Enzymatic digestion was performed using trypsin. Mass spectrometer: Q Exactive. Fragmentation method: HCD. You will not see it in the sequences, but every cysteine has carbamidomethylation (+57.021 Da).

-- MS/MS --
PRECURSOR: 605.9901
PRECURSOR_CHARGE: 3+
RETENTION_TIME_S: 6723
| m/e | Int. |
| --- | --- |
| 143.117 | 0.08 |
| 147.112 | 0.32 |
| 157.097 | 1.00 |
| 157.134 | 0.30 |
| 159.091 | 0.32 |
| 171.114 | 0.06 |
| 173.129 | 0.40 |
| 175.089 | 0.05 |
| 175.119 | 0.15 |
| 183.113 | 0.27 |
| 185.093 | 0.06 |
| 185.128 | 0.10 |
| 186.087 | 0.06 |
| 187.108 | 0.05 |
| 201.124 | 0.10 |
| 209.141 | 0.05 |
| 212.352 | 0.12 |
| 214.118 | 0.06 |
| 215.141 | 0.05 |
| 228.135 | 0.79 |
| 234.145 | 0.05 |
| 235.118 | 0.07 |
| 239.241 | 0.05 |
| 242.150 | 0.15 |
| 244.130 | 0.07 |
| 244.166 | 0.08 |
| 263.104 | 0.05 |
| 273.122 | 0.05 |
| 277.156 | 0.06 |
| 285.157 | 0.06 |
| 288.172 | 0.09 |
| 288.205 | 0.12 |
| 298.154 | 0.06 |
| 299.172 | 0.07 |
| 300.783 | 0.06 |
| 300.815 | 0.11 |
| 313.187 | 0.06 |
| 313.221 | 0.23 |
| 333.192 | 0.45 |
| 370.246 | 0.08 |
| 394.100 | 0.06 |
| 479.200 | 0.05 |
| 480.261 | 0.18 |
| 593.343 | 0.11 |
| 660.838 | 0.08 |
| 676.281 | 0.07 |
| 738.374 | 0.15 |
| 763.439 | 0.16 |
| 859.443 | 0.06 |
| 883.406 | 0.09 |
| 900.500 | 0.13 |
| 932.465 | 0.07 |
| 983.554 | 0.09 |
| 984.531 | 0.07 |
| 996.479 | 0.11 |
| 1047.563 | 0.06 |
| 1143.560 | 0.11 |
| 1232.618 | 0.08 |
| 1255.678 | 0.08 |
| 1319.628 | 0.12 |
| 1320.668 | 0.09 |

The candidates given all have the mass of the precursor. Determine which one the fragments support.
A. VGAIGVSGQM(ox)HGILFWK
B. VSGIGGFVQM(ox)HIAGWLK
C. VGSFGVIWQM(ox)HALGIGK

VGAIGVSGQM(ox)HGILFWK (A). Count of matched b and y ions: 11 for A, 3 for B and 4 for C.

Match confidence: almost certain
Identified fragments:
| m/z | ion |
|---|---|
| 143.117 | internal-IG-CO |
| 147.112 | y1 |
| 157.097 | b2 |
| 157.134 | internal-AI-CO |
| 159.091 | immonium W |
| 171.114 | internal-IG |
| 185.128 | internal-AI |
| 186.087 | internal-GQ |
| 187.108 | internal-VS |
| 228.135 | b3 |
| 242.150 | internal-GAI |
| 244.130 | internal-GVS |
| 299.172 | internal-GAIG |
| 333.192 | y2 |
| 480.261 | y3 |
| 593.343 | y4 |
| 738.374 | y13++ |
| 763.439 | y6 |
| 900.500 | y7 |
| 1047.563 | y8 |
| 1232.618 | y10 |